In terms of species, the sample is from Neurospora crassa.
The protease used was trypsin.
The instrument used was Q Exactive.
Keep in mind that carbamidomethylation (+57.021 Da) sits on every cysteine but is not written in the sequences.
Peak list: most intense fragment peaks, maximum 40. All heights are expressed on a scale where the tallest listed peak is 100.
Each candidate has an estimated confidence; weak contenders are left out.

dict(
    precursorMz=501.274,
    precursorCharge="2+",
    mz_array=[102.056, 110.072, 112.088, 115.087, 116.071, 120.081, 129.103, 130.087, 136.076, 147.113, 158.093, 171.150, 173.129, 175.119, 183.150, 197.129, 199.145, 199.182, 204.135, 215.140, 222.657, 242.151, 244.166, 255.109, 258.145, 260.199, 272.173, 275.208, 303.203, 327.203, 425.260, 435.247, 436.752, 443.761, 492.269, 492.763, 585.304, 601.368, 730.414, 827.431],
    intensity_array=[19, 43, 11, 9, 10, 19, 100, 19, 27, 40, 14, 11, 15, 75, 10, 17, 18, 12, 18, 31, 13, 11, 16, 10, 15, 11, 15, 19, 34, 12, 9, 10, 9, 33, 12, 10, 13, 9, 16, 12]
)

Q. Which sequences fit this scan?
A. DREAILER (0.99)

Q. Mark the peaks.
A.
- 175.12: y1
- 601.37: y5
- 730.41: y6
- 443.76: y7(2+)
- 585.30: b5
- 827.43: b7
- 158.09: y1-NH3
- 435.25: y7-NH3(2+)
- 255.11: b2-NH3
- 492.27: parent-H2O(2+)
- 492.76: parent-NH3(2+)
- 102.06: immonium E
- 112.09: immonium R-NH3

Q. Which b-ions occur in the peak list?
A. b5 and b7.

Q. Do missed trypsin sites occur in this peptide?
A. 1 found, after R2.